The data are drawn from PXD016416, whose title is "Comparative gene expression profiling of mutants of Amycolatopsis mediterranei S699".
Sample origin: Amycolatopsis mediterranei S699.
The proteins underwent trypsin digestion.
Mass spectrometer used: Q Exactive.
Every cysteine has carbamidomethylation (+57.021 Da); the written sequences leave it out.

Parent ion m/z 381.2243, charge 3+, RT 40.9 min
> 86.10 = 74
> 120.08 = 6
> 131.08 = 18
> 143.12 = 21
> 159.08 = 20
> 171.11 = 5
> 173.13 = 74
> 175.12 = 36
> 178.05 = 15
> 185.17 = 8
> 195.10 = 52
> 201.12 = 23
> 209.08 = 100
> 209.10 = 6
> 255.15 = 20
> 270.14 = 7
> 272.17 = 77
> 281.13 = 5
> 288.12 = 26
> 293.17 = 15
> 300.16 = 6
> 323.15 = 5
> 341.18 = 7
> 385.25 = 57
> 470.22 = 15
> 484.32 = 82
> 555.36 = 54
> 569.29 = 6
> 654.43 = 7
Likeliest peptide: SLSAEVAVIPR
Conf.: firm
Could also be: none in contention
Modifications: none; Share of listed intensity explained: 75%; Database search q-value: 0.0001; Protein match: Polyribonucleotide nucleotidyltransferase (pnp, A0A9R0UBP2); Location: 357-367; Taxon: Amycolatopsis mediterranei; Measured neutral mass: 1140.651 Da; Order taken from the database: S1-L2, S3-E5
Fragment assignments: 175.12 y1, 272.17 y2, 385.25 y3, 484.32 y4, 555.36 y5, 654.43 y6, 201.12 b2, 255.15 y2-NH3, 270.14 b3-H2O, 341.18 b4-H2O, 470.22 b5-H2O, 569.29 b6-H2O, 173.13 a2, 131.08 internal SA-CO, 143.12 internal VA-CO, 159.08 internal SA, 171.11 internal VA, 288.12 internal SAE, 300.16 internal AEV, 86.10 imm. L/I